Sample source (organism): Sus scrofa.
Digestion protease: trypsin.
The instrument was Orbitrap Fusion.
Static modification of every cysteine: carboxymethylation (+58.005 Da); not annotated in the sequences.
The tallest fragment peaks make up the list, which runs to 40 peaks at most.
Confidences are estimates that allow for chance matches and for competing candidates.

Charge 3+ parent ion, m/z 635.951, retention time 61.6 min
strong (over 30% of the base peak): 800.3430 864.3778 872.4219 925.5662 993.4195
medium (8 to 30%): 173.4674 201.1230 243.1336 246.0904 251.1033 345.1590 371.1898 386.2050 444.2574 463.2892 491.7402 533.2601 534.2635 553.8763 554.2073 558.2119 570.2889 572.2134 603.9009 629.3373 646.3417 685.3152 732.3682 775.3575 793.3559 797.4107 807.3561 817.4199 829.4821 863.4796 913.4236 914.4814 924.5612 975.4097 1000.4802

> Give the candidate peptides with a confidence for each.
LEQQADDLEGCLEQEK
Est. probability: 99%

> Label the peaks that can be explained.
y4: 533.2601
y5: 646.3417
y6: 807.3561
y7: 864.3778
y8: 993.4195
b2: 243.1336
b3: 371.1898
b5: 570.2889
b6: 685.3152
b7: 800.3430
b8: 913.4236
y3-H2O: 386.2050
y8-H2O: 975.4097

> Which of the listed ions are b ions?
b2, b3, b5, b6, b7 and b8.

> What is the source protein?
Myosin-13 (MYH13, A0A4X1SGN4), residues 1032 to 1047 (other genes whose proteins hold it: 4).